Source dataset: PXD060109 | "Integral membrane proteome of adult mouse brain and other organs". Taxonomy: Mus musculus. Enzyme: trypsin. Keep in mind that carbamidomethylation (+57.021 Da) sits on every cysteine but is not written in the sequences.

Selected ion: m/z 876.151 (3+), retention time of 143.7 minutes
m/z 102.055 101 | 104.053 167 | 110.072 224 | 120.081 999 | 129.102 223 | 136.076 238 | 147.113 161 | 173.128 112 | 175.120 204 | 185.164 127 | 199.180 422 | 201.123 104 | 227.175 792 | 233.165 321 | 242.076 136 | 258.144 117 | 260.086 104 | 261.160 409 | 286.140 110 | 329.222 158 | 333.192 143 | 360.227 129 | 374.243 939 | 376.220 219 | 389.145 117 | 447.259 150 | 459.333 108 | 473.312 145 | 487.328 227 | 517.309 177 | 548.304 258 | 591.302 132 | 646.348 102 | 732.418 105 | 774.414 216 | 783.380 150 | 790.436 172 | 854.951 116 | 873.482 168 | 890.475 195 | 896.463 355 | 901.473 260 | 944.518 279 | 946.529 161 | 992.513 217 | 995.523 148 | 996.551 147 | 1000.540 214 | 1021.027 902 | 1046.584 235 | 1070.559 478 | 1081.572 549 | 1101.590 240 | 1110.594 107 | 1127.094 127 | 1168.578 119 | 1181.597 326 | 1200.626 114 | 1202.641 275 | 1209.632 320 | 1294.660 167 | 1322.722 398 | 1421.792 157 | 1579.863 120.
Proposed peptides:
- LLFLVGGFAESAVLQHAVQEALGTR - 0.99
PTMs: none
Share of listed intensity explained: 66%
Backbone bonds with an ion: 19 of 24
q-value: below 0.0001
Protein: Heat shock 70 kDa protein 12B (Hspa12b, Q9CZJ2)
Position in protein: 482-506
Species: Mus musculus
Annotated peaks: immonium E 102.055, immonium H 110.072, immonium F 120.081, y1 175.120, a2 199.180, b2 227.175, internal LF-CO 233.165, internal SAV 258.144, internal LF 261.160, y3 333.192, internal FLV 360.227, b3 374.243, a4 459.333, internal LFLV 473.312, b4 487.328, y5 517.309, y6 646.348, y7 774.414, y15^2 790.436, y16^2 854.951, y8 873.482, y17^2 890.475, y9 944.518, y19^2 992.513, y20^2 1021.027, b20-H2O^2 1046.584, y21^2 1070.559, y10 1081.572, y22^2 1127.094, y23^2 1200.626, y11 1209.632, y12 1322.722, y13 1421.792, y15 1579.863